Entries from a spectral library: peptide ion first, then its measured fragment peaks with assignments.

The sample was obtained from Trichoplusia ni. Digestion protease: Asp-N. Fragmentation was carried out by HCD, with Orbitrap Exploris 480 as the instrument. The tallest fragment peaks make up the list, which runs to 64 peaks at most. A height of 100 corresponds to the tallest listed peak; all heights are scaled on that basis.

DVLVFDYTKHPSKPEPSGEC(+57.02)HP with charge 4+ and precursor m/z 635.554
productMz=187.1078 | i=100 | ion=a2 / productMz=215.1027 | i=55 | ion=b2
productMz=185.1650 | i=34 | ion=internal VL-CO / productMz=783.3114 | i=28 | ion=y7
productMz=705.3210 | i=26 | ion=y18^3+i / productMz=129.1025 | i=24
productMz=328.1872 | i=23 | ion=b3 / productMz=1009.4050 | i=18 | ion=y9
productMz=120.0810 | i=16 | ion=immonium F / productMz=704.9888 | i=15 | ion=y18^3
productMz=774.3602 | i=14 / productMz=213.1598 | i=12 | ion=internal VL
productMz=661.2965 | i=11 | ion=y12^2 / productMz=1321.5825 | i=11 | ion=y12
productMz=219.1491 | i=9 / productMz=925.9254 | i=8 | ion=y16^2
productMz=227.1026 | i=8 | ion=internal PE / productMz=983.4428 | i=8 | ion=y17^2
productMz=505.2059 | i=8 | ion=y9^2 / productMz=668.2455 | i=8 | ion=y6-H2O
productMz=738.0082 | i=8 | ion=y19^3 / productMz=392.1595 | i=7 | ion=y7^2
productMz=1056.9855 | i=7 | ion=y18^2 / productMz=894.3440 | i=7 | ion=y8-H2O
productMz=136.0761 | i=6 | ion=immonium Y / productMz=873.4300 | i=6
productMz=775.7073 | i=6 | ion=y20^3 / productMz=142.0865 | i=6
productMz=1104.5497 | i=6 / productMz=235.1194 | i=6 | ion=y2-H2O
productMz=729.8259 | i=5 | ion=y13^2 / productMz=127.0868 | i=5
productMz=627.2921 | i=5 / productMz=686.2574 | i=5 | ion=y6
productMz=617.6234 | i=5 | ion=y16^3 / productMz=986.5069 | i=5
productMz=665.8267 | i=5 / productMz=792.3677 | i=5
productMz=1206.5227 | i=4 | ion=y11-H2O / productMz=602.3142 | i=4
productMz=672.6337 | i=4 / productMz=1020.9864 | i=4
productMz=999.4463 | i=4 / productMz=957.4826 | i=4
productMz=980.9507 | i=4 / productMz=313.1883 | i=4 | ion=internal PSK
productMz=263.1031 | i=4 | ion=internal FD / productMz=231.1246 | i=4
productMz=655.9644 | i=4 | ion=y17^3 / productMz=916.9235 | i=4 | ion=y16-H2O^2
productMz=362.1717 | i=4 | ion=internal VFD / productMz=666.6379 | i=4
productMz=539.2839 | i=4 | ion=internal PSKPE / productMz=426.1666 | i=3 | ion=internal FDY
productMz=599.2253 | i=3 | ion=y5 / productMz=230.1500 | i=3 | ion=internal TK
productMz=844.3923 | i=3 | ion=y15^2 / productMz=1048.9845 | i=3
productMz=199.1078 | i=3 | ion=internal PE-CO / productMz=992.4887 | i=3
productMz=1224.5291 | i=3 | ion=y11 / productMz=553.2813 | i=3
productMz=1069.4642 | i=3 / productMz=1008.9554 | i=3
Match confidence: 0.99